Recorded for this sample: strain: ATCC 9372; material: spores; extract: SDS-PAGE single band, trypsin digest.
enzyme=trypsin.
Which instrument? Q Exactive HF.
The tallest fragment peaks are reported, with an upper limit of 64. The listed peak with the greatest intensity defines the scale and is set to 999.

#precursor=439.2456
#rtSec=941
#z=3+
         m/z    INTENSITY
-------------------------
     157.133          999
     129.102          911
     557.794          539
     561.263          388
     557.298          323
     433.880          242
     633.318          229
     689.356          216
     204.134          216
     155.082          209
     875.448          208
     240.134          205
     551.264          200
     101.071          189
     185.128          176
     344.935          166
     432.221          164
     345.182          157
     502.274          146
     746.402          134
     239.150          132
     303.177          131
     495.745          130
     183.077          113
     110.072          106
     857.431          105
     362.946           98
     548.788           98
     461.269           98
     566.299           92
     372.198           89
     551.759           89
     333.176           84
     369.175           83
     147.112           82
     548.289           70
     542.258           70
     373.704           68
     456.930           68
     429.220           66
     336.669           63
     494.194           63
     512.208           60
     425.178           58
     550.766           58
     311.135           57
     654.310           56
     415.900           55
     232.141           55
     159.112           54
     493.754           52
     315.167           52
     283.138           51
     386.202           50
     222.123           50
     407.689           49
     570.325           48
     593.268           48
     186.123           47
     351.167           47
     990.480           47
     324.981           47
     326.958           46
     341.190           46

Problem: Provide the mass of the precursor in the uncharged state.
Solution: Applying (m/z − 1.00728) × 3 yields 1314.715 Da.

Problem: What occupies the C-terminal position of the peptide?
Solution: It is lysine (K).

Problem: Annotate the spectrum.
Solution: 101.071: imm. Q, 129.102: y1-18, 147.112: y1, 157.133: a2, 185.128: b2, 186.123: y2-18, 204.134: y2, 315.167: y3-18, 333.176: y3, 373.704: y7^2, 386.202: int. QKE, 429.220: y8-18^2, 461.269: y4, 493.754: y9-17^2, 502.274: y9^2, 548.289: b10-17^2, 557.298: y10-18^2, 557.794: y10-17^2, 566.299: y10^2, 570.325: b5, 633.318: y6, 746.402: y7, 857.431: y8-18, 875.448: y8

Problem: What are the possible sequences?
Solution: AIQKELGDKEGK, probability 99%
Probably mixed in: QAQDSVKEEAGR, 3+, precursor 439.88. Ions: 232.141: y2, 303.177: y3, 432.221: y4, 561.263: y5, 689.356: y6, 990.480: y9